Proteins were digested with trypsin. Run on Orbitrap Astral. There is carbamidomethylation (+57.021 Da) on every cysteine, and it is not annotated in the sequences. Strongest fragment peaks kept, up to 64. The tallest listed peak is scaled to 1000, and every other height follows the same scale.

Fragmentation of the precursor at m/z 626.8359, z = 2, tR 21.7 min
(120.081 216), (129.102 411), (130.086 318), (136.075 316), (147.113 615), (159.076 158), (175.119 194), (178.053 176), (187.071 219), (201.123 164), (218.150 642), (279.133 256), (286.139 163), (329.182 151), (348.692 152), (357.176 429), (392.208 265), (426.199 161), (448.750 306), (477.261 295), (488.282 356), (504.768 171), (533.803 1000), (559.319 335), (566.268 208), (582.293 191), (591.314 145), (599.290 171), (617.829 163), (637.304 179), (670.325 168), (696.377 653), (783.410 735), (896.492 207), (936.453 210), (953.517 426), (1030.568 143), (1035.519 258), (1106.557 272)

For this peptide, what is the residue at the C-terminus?
K, lysine.

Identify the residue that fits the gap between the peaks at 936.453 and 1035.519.
The gap comes to 99.066. The residue that fits is valine (V), residue mass 99.068.

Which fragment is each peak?
129.10: y1-H2O
130.09: y1-NH3
147.11: y1
159.08: a2
187.07: b2
201.12: y2-NH3
218.15: y2
286.14: internal DLG
329.18: a4
348.69: y7++
357.18: b4
392.21: y8++
448.75: y9++
477.26: y10++
488.28: y5
533.80: y11++
559.32: y6
591.31: y12++
617.83: prec-H2O++
696.38: y7
783.41: y8
896.49: y9
936.45: b10
953.52: y10
1035.52: b11
1106.56: b12

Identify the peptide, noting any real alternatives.
ADLGLSHAGNVAK [confident, 99%]

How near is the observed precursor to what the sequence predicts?
The error is +0.1 ppm, given a calculated m/z of 626.8359.

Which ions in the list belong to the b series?
b2, b4, b10, b11 and b12.

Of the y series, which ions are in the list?
y1, y2, y5, y6, y7, y8, y9, y10, y11 and y12.

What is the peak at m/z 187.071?
m/z 187.071 is b2: the first 2 residues (AD), charge 1+.